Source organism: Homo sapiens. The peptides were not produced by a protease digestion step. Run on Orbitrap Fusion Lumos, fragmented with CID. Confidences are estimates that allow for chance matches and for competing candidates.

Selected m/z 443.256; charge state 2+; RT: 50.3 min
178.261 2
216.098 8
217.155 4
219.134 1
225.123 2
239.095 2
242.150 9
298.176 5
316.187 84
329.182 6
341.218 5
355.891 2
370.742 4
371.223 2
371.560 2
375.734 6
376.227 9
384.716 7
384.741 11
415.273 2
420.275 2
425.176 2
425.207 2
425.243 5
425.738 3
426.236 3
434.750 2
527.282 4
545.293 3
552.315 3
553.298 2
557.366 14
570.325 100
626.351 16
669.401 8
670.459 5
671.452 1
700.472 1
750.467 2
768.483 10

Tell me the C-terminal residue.
V (valine).

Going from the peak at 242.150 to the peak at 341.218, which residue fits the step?
The residue matching the gap of 99.068 is valine (V), residue mass 99.068.

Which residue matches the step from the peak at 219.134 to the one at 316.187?
Observed 97.053, residue mass 97.053, matched to proline (P).

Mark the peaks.
y2	219.134
b2-NH3	225.123
b2	242.150
y3-H2O	298.176
y3	316.187
int. QVT	329.182
b3	341.218
b4-NH3	425.243
y4-H2O	426.236
y5-H2O	527.282
y5	545.293
b5-H2O	552.315
b5-NH3	553.298
b5	570.325
y6-H2O	626.351

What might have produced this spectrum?
- LQVTQPTV | firm

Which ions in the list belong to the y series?
y2, y3 and y5.